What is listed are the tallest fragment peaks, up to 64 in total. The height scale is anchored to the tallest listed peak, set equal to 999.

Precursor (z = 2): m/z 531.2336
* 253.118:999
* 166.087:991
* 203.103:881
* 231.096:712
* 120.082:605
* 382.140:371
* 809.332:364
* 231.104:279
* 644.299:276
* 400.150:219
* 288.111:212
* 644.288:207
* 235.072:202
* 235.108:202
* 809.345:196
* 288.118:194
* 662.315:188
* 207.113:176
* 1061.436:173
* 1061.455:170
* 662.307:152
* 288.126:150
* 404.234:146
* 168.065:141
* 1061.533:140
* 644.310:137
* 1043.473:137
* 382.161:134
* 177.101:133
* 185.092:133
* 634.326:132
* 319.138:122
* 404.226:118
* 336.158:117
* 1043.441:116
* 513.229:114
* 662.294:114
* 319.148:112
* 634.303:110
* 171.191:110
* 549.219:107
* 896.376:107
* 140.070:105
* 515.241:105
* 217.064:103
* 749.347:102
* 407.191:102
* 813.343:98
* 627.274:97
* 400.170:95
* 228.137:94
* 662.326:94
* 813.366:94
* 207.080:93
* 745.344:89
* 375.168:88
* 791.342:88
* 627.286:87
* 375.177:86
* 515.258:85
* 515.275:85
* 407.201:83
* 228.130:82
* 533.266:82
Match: TEGFGGIM[Oxidation]SF
Posterior probability: 0.99
Modifications: oxidation on M8
Calculated monoisotopic mass: 1060.4535 Da
Share of listed intensity explained: 60%
Bonds covered: 7 of 9
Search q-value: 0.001
Source protein: MAP kinase-activating death domain protein (MADD, Q8WXG6)
Location: 840-849
Protein's organism: Homo sapiens
Measured neutral mass: 1060.453 Da
Interpreted peaks: F immonium (120.082), y1+ (166.087), a2+ (203.103), M[Oxidation]S-CO internal (207.080), M[Oxidation]S-H2O internal (217.064), GGI internal (228.130), b2+ (231.096), M[Oxidation]S internal (235.072), y2-H2O+ (235.108), y2+ (253.118), b3+ (288.118), GFGG internal (319.138), y3-CH4SO+ (336.158), GGIM[Oxidation] internal (375.168), y3-H2O+ (382.140), y3+ (400.150), y4+ (513.229), b6+ (549.219), y6+ (627.286), b7-H2O+ (644.299), b7+ (662.315), b8-CH4SO+ (745.344), b8-H2O+ (791.342), b8+ (809.345), y8-H2O+ (813.366), b9+ (896.376), parent+ (1061.455)

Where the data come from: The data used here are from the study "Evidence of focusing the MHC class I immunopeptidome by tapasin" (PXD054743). The specimen is from Homo sapiens. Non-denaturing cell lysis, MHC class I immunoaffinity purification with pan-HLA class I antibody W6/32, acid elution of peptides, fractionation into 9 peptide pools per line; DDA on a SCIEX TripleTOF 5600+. Recorded for this sample: strain: LCL 721.220; material: B-lymphoblast cell line; genotype: HLA-B*44:05 W147A mutant with tapasin; extract: MHC class I immunoaffinity purified peptides, acid eluted; fraction: 3. The experiment did not involve protease digestion of the sample. MS used: TripleTOF 5600.